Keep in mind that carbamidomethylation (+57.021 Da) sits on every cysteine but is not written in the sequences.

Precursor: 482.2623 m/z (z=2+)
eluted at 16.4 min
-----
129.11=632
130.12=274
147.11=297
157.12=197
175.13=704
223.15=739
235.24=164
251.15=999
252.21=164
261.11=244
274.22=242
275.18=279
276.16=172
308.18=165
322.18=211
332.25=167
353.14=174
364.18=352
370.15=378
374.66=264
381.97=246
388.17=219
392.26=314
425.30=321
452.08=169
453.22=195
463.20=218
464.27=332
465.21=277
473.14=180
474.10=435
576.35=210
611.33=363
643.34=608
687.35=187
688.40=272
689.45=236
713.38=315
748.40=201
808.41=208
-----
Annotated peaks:
- 147.11: y1 +K
- 261.11: y2 +N
- 332.25: y3 +A
- 463.20: y4 +M
- 576.35: y5 +L
- 713.38: y6 +H
- 251.15: b2 +HL
- 388.17: b3 +H
- 129.11: y1-18
- 808.41: y7-18
- 370.15: b3-18
- 223.15: a2
- 473.14: parent-18^2
Top candidate: HLHLMANK
Est. probability: 0.99
Modifications: none
Chemical formula: C42H70N14O10S
Error: -2.0 ppm
Protein match: Threonine synthase-like 1 (THNSL1, Q8IYQ7)
Residues: 575-582
Protein's organism: Homo sapiens
Measured neutral mass: 962.510 Da

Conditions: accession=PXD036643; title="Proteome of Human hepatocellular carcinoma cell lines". The sample was obtained from Homo sapiens. Sample conditions: run type: fraction series; strain: HCCLM3; material: cultured cells; health: hepatocellular carcinoma; medium: DMEM with 10% fetal bovine serum; extract: whole-cell lysate tryptic peptides, high-pH reversed-phase fractionated; fraction: 4. Digestion: trypsin. Fragmentation was carried out by HCD, with Q Exactive HF as the instrument. Fragment masses are of low resolution, good to about 0.5 m/z.